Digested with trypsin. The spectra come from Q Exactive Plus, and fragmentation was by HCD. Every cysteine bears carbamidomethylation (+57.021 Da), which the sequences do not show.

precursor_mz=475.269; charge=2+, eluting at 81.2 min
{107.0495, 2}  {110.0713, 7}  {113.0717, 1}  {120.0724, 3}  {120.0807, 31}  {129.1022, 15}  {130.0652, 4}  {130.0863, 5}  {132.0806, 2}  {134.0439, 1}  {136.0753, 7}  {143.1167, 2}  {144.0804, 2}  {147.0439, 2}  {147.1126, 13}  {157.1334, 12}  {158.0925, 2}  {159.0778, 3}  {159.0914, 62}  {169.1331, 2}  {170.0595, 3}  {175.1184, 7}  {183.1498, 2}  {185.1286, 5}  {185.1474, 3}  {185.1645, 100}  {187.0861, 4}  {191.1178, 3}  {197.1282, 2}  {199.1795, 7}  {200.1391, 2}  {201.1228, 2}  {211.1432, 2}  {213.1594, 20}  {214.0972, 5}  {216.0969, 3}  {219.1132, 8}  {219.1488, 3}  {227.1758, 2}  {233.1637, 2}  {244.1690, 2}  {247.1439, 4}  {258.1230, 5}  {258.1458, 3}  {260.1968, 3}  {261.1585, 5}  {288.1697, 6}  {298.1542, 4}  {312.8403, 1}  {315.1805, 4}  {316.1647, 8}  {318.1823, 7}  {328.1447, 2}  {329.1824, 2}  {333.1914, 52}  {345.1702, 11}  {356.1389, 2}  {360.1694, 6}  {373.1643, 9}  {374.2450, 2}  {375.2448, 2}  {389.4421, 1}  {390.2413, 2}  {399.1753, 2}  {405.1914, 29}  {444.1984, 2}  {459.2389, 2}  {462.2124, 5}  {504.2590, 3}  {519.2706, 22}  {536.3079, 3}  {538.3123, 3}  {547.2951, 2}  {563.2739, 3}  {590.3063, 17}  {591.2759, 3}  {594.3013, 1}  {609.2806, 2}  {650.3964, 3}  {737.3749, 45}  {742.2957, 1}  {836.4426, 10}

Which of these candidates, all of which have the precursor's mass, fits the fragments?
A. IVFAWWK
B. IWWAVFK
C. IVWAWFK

Final answer: A, IVFAWWK.

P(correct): 0.99
Explained peaks: immonium F at 120.0807, y1-H2O at 129.1022, y1-NH3 at 130.0863, y1 at 147.1126, immonium W at 159.0914, a2 at 185.1645, internal FA-CO at 191.1178, b2 at 213.1594, internal FA at 219.1132, internal VF-CO at 219.1488, internal VF at 247.1439, internal AW at 258.1230, y2-H2O at 315.1805, y2-NH3 at 316.1647, internal VFA at 318.1823, y2 at 333.1914, internal WW-CO at 345.1702, internal WW at 373.1643, internal FAW at 405.1914, internal VFAW at 504.2590, y3 at 519.2706, y4 at 590.3063, y5 at 737.3749, y6 at 836.4426